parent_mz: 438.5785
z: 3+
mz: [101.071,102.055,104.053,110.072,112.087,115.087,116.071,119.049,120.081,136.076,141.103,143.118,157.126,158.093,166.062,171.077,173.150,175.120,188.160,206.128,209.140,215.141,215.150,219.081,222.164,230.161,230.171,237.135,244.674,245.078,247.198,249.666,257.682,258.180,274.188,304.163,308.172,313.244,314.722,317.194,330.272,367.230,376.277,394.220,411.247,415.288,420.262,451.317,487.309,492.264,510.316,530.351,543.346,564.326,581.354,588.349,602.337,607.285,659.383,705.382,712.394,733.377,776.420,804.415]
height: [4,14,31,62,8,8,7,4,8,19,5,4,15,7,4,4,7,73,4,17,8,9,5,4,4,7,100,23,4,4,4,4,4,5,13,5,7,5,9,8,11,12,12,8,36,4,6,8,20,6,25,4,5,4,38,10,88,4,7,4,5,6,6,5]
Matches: {"K[+229.1629]EDMAVHVR": "95%"}
Modifications: a TMT 6/10/11-plex tag on K1 | Molecular formula: C53[13C]4H97N16[15N]O16S | Theoretical neutral mass: 1312.7124 Da | Share of listed intensity explained: 72% | Cleavages seen: 7 of 8 | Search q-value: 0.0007 | Protein: E3 ubiquitin-protein ligase HUWE1 (HUWE1, Q7Z6Z7) | Taxon: Homo sapiens | Neutral mass: 1312.714 Da | Order taken from the database: K1-E2
Fragment annotation: 230.171 whole tag, 602.337 b3+, 175.120 y1+, 110.072 imm H, 581.354 y5+, 411.247 y3+, 104.053 imm M, 510.316 y4+, 237.135 internal VH, 487.309 b2+, 206.128 y3++, 102.055 imm E, 274.188 y2+, 330.272 a1+, 112.087 imm R-NH3, 209.140 internal VH-CO, 394.220 y3-NH3+, 308.172 internal AVH, 158.093 y1-NH3+, 733.377 b4+, 776.420 a5+, 712.394 y6+, 804.415 b5+, 245.078 internal ED, 705.382 a4+, 564.326 y5-NH3+

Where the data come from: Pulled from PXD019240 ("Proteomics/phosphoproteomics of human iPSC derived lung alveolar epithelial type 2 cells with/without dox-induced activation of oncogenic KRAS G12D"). The sample was prepared from Homo sapiens. Proteins were subjected to digestion with trypsin. Instrument = Q Exactive HF-X. Peaks come from MaxQuant's processed lists, in which most multiply charged fragments are given as 1+.